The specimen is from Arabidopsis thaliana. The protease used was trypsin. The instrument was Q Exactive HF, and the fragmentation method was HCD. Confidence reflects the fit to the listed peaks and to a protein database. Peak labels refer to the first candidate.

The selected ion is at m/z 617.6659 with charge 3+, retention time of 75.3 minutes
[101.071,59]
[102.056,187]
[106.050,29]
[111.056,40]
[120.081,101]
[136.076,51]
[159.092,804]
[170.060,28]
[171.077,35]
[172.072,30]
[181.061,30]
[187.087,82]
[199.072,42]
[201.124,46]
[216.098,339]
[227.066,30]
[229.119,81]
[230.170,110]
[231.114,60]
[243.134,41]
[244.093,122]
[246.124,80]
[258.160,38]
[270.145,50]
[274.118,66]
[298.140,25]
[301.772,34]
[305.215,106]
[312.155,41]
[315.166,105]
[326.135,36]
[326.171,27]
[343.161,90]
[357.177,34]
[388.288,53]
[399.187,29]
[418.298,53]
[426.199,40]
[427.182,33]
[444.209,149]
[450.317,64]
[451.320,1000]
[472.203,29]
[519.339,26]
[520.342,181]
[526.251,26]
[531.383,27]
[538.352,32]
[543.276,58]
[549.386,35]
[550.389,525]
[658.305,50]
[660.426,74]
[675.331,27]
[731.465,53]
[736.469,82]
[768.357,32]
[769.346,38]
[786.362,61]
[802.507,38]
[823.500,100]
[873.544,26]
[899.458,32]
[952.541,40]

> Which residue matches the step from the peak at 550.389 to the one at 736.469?
With a residue mass of 186.079, tryptophan (W) matches the gap of 186.080.

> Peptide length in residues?
The peptide has 13 residues.

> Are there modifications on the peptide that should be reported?
Yes, the peptide carries a TMTpro tag on K13.

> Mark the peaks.
101.071 (imm Q) | 102.056 (imm E) | 159.092 (imm W) | 199.072 (b2-NH3) | 201.124 (int(VE-CO)) | 216.098 (b2) | 229.119 (int(VE)) | 243.134 (int(IE)) | 244.093 (int(DQ)) | 246.124 (int(SW-CO)) | 274.118 (int(SW)) | 298.140 (b3-NH3) | 305.215 (cleaved tag) | 315.166 (b3) | 343.161 (int(NVE)) | 357.177 (int(DQI)) | 426.199 (b4-H2O) | 427.182 (b4-NH3) | 444.209 (b4) | 451.320 (y1) | 472.203 (int(EVDQ)) | 526.251 (b5-NH3) | 543.276 (b5) | 550.389 (y2) | 658.305 (b6) | 736.469 (y3) | 768.357 (b7-H2O) | 786.362 (b7) | 823.500 (y4) | 952.541 (y5)

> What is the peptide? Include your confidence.
TNVEVDQIESWVK(+304.21), 99%

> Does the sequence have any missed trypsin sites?
Missed sites: 0.

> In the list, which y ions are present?
y1, y2, y3, y4 and y5.

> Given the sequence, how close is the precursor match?
Error +0.7 ppm vs. calculated m/z 617.6655.